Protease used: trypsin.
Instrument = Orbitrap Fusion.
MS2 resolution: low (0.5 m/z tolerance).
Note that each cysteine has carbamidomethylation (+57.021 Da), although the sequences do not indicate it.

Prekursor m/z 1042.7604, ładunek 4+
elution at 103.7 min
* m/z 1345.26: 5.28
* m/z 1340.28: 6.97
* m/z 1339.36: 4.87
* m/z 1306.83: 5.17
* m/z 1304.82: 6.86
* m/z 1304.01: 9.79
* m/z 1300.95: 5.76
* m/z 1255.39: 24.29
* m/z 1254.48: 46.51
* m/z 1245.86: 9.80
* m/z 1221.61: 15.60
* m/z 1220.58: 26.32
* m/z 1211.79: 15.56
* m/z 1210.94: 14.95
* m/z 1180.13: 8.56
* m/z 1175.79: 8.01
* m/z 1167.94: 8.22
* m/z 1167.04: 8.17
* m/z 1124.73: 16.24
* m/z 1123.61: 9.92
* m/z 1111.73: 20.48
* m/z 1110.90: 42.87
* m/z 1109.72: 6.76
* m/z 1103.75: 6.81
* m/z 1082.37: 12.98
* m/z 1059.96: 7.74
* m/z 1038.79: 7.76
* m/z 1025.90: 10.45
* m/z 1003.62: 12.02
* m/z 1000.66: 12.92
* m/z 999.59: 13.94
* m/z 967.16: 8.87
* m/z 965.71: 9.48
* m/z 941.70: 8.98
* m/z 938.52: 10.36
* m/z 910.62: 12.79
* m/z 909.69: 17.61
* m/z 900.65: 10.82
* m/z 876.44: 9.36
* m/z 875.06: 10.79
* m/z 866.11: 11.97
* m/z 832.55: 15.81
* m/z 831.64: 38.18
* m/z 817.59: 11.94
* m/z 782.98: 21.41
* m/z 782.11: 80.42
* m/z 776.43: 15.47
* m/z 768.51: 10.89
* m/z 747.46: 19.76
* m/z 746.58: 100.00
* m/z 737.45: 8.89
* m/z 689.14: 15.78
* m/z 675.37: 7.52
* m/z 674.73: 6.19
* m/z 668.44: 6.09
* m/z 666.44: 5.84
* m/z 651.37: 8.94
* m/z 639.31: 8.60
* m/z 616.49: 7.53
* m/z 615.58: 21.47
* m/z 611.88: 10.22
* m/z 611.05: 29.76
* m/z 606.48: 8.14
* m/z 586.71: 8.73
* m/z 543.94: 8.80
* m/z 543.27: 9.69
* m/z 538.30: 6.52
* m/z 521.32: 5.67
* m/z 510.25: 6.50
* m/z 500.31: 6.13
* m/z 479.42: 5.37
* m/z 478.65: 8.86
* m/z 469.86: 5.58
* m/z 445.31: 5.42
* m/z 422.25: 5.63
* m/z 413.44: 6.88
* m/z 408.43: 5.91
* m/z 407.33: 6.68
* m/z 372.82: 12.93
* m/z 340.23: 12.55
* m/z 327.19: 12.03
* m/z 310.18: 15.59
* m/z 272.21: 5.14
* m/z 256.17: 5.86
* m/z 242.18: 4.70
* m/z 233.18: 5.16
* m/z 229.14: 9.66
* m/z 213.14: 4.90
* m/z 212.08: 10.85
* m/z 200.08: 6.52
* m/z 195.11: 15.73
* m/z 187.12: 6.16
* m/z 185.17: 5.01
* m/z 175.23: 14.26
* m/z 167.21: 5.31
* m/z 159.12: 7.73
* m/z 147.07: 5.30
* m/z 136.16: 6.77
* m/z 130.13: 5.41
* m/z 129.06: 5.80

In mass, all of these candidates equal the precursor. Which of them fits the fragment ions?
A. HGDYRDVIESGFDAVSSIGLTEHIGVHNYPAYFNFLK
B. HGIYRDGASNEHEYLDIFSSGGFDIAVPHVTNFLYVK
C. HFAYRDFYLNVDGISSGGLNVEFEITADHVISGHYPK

The answer is A, HGDYRDVIESGFDAVSSIGLTEHIGVHNYPAYFNFLK. Number of matched b and y ions: 35 for A, 11 for B and 14 for C.

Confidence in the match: 99%
Identified fragments: 746.58 = b13^2 | 782.11 = b14^2 | 1254.48 = y22^2 | 1110.90 = y19^2 or b21^2 | 831.64 = y6 or b15^2 | 615.58 = b11^2 | 689.14 = b12^2 | 195.11 = b2 | 310.18 = b3 | 1210.94 = y21^2 | 999.59 = y8 | 1082.37 = y18^2 | 372.82 = b6^2 | 1003.62 = b19^2 | 875.06 = b16^2 | 938.52 = b8-18 | 1304.01 = y23^2 or b35^3 | 543.27 = b9^2 | 651.37 = y5-17 | 1059.96 = b20^2 | 136.16 = imm. Y | 407.33 = y3 | 500.31 = y8^2 | 668.44 = y5 | 129.06 = y1-18 | 521.32 = y4 | 422.25 = b7^2 | 167.21 = a2 | 147.07 = y1 | 1339.36 = y24^2 | 242.18 = y2-18